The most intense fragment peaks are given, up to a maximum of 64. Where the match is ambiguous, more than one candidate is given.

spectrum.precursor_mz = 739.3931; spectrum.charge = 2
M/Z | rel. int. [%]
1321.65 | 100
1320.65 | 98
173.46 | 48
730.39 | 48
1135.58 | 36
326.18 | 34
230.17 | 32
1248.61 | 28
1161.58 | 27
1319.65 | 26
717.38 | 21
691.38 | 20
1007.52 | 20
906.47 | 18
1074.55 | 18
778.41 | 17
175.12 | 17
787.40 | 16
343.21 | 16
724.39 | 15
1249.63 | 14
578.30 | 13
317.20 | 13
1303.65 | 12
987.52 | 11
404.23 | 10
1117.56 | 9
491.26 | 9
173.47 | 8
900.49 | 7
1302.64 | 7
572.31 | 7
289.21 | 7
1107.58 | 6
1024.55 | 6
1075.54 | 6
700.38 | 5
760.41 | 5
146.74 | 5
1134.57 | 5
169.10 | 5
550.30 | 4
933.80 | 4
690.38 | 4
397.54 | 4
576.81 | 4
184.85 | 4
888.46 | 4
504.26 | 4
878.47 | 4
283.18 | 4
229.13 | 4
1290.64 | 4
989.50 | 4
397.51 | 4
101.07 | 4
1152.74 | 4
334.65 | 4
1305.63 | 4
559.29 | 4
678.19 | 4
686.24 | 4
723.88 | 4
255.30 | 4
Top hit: (tmt)-SSSSLSQTQPAR
Estimated confidence: confident
Molecular formula: C57[13C]4H105N18[15N]O23
Calculated mass: 1476.7735 Da
Precursor error: -1.3 ppm
Bonds covered: 10 of 11
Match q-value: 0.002
Taxon: Chaetomium thermophilum
Specificity: one end was not made by the enzyme
Fragment annotation: [(101.07, "imm Q"), (169.10, "internal PA"), (175.12, "y1+"), (229.13, "y2-NH3+"), (230.17, "cleaved tag"), (289.21, "a1+"), (317.20, "b1+"), (326.18, "y3-NH3+"), (343.21, "y3+"), (404.23, "b2+"), (491.26, "b3+"), (550.30, "a4+"), (572.31, "y5+"), (578.30, "b4+"), (691.38, "b5+"), (700.38, "y6+"), (730.39, "prec-H2O++"), (760.41, "b6-H2O+"), (778.41, "b6+"), (787.40, "y7+"), (878.47, "a7+"), (888.46, "b7-H2O+"), (900.49, "y8+"), (906.47, "b7+"), (987.52, "y9+"), (989.50, "b8-H2O+"), (1007.52, "b8+"), (1074.55, "y10+"), (1107.58, "a9+"), (1117.56, "b9-H2O+"), (1135.58, "b9+"), (1161.58, "y11+")]

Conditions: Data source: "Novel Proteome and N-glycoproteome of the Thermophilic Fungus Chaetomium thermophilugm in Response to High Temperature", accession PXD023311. Sample species: Thermochaetoides thermophila. Experimental condition: strain: CGMCC 3.17990; material: mycelium; medium: CCM medium; time: 3 days growth; temperature: 30, 50 and 55 °C mixed in one TMT set; fraction: 7. The digest was prepared with trypsin. Instrument: Q Exactive Plus; fragmentation: HCD.